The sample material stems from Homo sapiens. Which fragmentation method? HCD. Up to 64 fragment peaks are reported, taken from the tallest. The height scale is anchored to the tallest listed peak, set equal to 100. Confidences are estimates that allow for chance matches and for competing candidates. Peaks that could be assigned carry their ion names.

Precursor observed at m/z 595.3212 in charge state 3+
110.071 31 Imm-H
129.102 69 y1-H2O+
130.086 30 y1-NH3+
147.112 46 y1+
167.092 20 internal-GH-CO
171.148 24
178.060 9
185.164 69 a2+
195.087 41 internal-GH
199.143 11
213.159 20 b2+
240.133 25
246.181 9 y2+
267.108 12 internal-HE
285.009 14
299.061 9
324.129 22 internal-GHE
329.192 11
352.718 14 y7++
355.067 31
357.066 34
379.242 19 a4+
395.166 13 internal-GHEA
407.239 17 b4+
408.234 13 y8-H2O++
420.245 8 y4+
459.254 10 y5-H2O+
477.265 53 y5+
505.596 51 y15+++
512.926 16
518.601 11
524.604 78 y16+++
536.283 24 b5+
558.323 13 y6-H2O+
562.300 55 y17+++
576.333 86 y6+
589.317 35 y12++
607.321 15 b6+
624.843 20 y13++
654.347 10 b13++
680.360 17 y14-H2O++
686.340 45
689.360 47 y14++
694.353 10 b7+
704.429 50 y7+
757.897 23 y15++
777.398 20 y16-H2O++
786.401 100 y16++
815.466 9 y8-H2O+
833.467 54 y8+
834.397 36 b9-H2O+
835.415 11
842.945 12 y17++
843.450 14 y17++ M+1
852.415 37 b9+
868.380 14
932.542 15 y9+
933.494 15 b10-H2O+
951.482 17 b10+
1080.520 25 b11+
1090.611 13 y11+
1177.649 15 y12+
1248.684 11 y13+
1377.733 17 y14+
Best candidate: VLGHEASGTVEKVGSSVK
Assignment confidence: 0.99
PTMs: none | Molecular formula: C76H130N22O27 | Calculated monoisotopic mass: 1782.9476 Da | Intensity explained: 85% | Cleavages seen: 15 of 17 | Protein's organism: Homo sapiens